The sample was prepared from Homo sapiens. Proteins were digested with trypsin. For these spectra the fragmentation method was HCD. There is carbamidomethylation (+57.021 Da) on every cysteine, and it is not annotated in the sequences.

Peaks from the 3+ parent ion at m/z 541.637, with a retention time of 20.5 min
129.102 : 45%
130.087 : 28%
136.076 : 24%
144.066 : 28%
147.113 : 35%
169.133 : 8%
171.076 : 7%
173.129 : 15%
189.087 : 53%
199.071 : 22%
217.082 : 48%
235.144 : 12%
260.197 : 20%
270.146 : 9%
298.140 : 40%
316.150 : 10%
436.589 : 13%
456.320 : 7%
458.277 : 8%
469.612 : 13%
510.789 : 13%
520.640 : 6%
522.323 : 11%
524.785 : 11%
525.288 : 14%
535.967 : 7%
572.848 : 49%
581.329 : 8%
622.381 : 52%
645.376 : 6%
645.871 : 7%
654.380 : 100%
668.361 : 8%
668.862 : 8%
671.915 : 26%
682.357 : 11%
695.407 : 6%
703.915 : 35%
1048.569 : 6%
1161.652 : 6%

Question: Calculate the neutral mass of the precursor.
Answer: Neutral mass: 1621.889 Da; formula: (m/z − 1.00728) × 3.

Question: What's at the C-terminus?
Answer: K (lysine).

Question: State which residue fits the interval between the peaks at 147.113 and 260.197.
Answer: The spacing of 113.084 matches leucine or isoleucine (L/I), whose residue mass is 113.084.

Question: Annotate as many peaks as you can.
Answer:
y1: 147.113
y2: 260.197
y4: 456.320
y8^2: 458.277
y9^2: 522.323
y10^2: 572.848
y11^2: 654.380
y11^3: 436.589
y12^2: 703.915
y12^3: 469.612
b2: 217.082
b3: 316.150
b12^2: 682.357
y1-H2O: 129.102
y1-NH3: 130.087
y11-CH4SO^2: 622.381
y11-H2O^2: 645.376
y11-NH3^2: 645.871
y12-CH4SO^2: 671.915
y12-NH3^2: 695.407
b2-H2O: 199.071
b3-H2O: 298.140
a2: 189.087
Imm-Y: 136.076

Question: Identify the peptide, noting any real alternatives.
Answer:
* DTVYTKGRVM[Oxidation]PVLK (near certain)